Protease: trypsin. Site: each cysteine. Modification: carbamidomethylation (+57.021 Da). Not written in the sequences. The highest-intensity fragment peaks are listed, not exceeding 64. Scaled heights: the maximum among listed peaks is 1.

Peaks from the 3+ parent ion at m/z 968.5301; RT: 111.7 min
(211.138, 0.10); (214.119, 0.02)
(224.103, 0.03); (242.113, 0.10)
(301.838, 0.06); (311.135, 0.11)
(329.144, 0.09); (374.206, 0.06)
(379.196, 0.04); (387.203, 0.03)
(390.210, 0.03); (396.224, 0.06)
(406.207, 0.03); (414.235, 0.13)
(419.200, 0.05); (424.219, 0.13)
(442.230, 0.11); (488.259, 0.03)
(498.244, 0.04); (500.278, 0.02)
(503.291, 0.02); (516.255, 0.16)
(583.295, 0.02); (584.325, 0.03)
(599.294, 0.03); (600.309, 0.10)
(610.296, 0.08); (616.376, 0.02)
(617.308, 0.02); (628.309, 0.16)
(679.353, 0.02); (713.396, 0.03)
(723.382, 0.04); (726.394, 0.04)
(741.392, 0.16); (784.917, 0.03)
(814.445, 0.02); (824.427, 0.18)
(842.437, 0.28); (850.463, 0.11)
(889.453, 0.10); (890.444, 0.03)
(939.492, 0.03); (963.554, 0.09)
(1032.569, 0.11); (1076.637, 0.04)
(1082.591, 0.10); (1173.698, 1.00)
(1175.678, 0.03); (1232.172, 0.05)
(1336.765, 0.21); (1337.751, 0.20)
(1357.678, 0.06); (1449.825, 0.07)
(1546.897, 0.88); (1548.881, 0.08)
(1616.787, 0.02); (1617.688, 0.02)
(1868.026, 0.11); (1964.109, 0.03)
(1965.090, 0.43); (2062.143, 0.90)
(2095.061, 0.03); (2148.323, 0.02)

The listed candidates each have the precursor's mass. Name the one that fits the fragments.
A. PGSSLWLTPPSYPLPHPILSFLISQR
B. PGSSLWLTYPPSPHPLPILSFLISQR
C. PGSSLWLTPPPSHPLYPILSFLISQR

Answer: C (PGSSLWLTPPPSHPLYPILSFLISQR).

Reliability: high, 99%
Peak labels: 390.210 [y_3], 503.291 [y_4], 616.376 [y_5], 963.554 [y_8], 1076.637 [y_9], 1173.698 [y_10], 1336.765 [y_11], 1449.825 [y_12], 1546.897 [y_13], 1868.026 [y_16], 1965.090 [y_17], 2062.143 [y_18], 242.113 [b_3], 329.144 [b_4], 442.230 [b_5], 628.309 [b_6], 741.392 [b_7], 842.437 [b_8], 939.492 [b_9], 1357.678 [b_13], 679.353 [b_13++], 224.103 [b_3-H2O], 311.135 [b_4-H2O], 424.219 [b_5-H2O], 610.296 [b_6-H2O], 723.382 [b_7-H2O], 824.427 [b_8-H2O], 214.119 [a_3], 414.235 [a_5], 600.309 [a_6], 713.396 [a_7], 814.445 [a_8], 374.206 [int(PLY)], 379.196 [int(PPPS)], 387.203 [int(SLW)], 419.200 [int(PPSH)], 516.255 [int(PPPSH)]